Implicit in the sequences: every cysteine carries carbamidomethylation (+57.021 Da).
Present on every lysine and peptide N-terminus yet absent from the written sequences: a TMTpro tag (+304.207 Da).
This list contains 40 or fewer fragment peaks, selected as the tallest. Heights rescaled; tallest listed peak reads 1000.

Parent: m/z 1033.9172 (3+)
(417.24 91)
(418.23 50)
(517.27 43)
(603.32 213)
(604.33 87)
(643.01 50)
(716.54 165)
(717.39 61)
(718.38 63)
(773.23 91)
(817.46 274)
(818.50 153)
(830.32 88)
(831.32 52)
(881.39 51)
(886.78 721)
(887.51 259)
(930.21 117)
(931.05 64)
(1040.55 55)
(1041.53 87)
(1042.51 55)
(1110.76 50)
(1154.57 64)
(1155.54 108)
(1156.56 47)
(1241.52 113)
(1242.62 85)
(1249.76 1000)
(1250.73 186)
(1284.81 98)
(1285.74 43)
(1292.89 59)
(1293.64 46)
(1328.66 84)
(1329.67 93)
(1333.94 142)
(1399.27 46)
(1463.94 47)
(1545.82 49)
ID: IVSNVPQLEFLNLSSNPLNLSVLER
Probability: 0.99
Molecular formula: C133[13C]7H232N34[15N]2O42
Share of listed intensity explained: 53%
Bonds covered: 14 of 24
Observed mass: 3098.730 Da
Stretches of unproven order: I1-V2, S3-N4, P6-L8, F10-L13, P17-L18, N19-L20, E24-R25
Explained peaks: b(13)^2+ at 886.78, b(5) at 817.46, y(5) at 603.32, b(10)^2+ or y(6) at 716.54, b(5) isotope at 818.50, b(14)^2+ at 930.21, y(11) at 1241.52, b(8) at 1155.54, b(9) at 1284.81, y(3) at 417.24, y(7) at 830.32, y(11) isotope at 1242.62, y(12) at 1328.66, y(10) at 1154.57, b(4) at 718.38, b(21)^2+ at 1292.89, y(9) at 1040.55, y(7) isotope at 831.32, b(8) isotope at 1156.56, b(23)^2+ at 1399.27, b(2) at 517.27, b(9) isotope at 1285.74

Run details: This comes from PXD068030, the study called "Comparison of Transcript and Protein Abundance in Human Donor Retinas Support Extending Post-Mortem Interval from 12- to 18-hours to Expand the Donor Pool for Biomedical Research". This sample is of Homo sapiens origin. Conditions of this sample: material: retina (macular punch inferior to fovea); mixed in multiplex: post-mortem interval 12 h and 18 h, 7 donors; fraction: high pH fraction 34% acetonitrile. Digestion: trypsin. The peptide ions were fragmented by CID; the mass spectrometer was Orbitrap Eclipse. Low-resolution MS/MS; allow 0.5 m/z on fragment masses.